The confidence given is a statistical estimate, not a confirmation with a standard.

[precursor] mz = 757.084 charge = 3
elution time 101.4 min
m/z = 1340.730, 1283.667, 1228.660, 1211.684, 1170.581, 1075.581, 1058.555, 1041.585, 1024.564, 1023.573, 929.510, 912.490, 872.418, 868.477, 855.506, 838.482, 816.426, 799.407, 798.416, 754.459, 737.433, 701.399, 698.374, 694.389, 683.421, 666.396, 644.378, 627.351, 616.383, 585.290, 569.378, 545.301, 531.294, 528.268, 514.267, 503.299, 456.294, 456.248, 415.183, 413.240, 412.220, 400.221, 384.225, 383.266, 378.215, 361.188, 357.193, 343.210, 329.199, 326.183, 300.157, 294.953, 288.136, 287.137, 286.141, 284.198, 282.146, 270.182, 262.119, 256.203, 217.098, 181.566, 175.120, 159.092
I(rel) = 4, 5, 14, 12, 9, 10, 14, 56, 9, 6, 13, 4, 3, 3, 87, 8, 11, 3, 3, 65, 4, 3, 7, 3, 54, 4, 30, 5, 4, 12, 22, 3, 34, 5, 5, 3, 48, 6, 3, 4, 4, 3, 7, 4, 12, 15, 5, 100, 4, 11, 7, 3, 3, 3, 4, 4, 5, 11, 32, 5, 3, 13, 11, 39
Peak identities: 159.092 Imm-W; 175.120 y1; 256.203 internal K[Acetyl]I-CO; 262.119 b2; 270.182 internal VK[Acetyl]; 282.146 internal EK[Acetyl]-H2O; 284.198 internal K[Acetyl]I; 286.141 internal IGD; 287.137 internal TAN; 288.136 internal WT; 300.157 internal EK[Acetyl]; 326.183 y3-NH3; 329.199 internal K[Acetyl]W-CO; 343.210 y3; 357.193 internal K[Acetyl]W; 361.188 b3; 383.266 internal VK[Acetyl]I; 384.225 internal NVK[Acetyl]; 400.221 internal TANL; 413.240 internal IEK[Acetyl]; 415.183 internal GDIE; 456.248 internal K[Acetyl]IGD; 456.294 y4; 503.299 a4; 514.267 b4-NH3; 528.268 internal DIEK[Acetyl]; 531.294 b4; 569.378 y5; 616.383 a5; 627.351 b5-NH3; 644.378 b5; 666.396 y6-NH3; 683.421 y6; 701.399 b6; 737.433 y7-NH3; 754.459 y7; 798.416 b7-H2O; 799.407 b7-NH3; 816.426 b7; 838.482 y8-NH3; 855.506 y8; 912.490 b8-NH3; 929.510 b8; 1023.573 y9-H2O; 1024.564 y9-NH3; 1041.585 y9; 1058.555 b9; 1211.684 y10; 1228.660 b10; 1340.730 y11
Possible sequences:
* FNVK[Acetyl]IGDIEK[Acetyl]WTANLLPAR | 90%
Chemical formula: C105H165N27O29 | Bond coverage: 16 of 18 | Precursor neutral mass: 2268.230 Da | Stretches of unproven order: F1-N2, P17-A18

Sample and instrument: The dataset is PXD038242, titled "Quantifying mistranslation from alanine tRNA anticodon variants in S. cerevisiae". The sample originates from Saccharomyces cerevisiae. Sample details: material: cells; medium: medium lacking leucine and uracil. Proteins were subjected to digestion with trypsin. Instrument = Orbitrap Eclipse; fragmentation = HCD.